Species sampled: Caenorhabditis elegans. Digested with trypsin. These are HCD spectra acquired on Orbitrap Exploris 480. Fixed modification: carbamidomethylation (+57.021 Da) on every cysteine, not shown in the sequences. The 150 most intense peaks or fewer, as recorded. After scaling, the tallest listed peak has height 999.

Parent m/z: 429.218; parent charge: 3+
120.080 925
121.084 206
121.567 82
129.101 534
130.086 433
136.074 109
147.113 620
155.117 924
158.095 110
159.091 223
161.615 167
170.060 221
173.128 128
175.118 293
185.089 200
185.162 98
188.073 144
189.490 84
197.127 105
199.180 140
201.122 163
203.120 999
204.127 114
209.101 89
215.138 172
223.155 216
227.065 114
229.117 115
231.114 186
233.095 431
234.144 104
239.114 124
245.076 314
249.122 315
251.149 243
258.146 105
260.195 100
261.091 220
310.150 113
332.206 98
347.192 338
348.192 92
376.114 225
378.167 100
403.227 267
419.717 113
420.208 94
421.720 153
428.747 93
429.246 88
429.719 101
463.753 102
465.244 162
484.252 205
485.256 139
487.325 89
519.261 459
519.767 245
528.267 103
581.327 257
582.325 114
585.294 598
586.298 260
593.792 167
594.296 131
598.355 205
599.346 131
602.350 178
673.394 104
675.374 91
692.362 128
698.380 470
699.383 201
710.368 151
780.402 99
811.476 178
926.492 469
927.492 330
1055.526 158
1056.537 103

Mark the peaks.
  129.10 y1-H2O+
  130.09 y1-NH3+
  147.11 y1+
  203.12 a2+
  231.11 b2+
  258.15 y2-H2O+
  310.15 internal-THA
  347.19 y3+
  348.19 y3+ M+1
  376.11 internal-MED
  463.75 y8++
  484.25 y4+
  485.26 y4+ M+1
  519.26 y9-H2O++
  519.77 y9-H2O++ M+1
  528.27 y9++
  585.29 y5+
  586.30 y5+ M+1
  593.79 y10++
  594.30 y10++ M+1
  698.38 y6+
  699.38 y6+ M+1
  811.48 y7+
  926.49 y8+
  927.49 y8+ M+1
  1055.53 y9+
  1056.54 y9+ M+1

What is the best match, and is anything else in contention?
VMEDLLTHAEK
Estimated probability: 99%

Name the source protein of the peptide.
Pre-mRNA-splicing factor SPF27 (bcas-2, Q22417), residues 151 to 161.

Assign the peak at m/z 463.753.
The peak at m/z 463.753 is the ion y8++, which here means the last 8 residues (DLLTHAEK), charge 2+.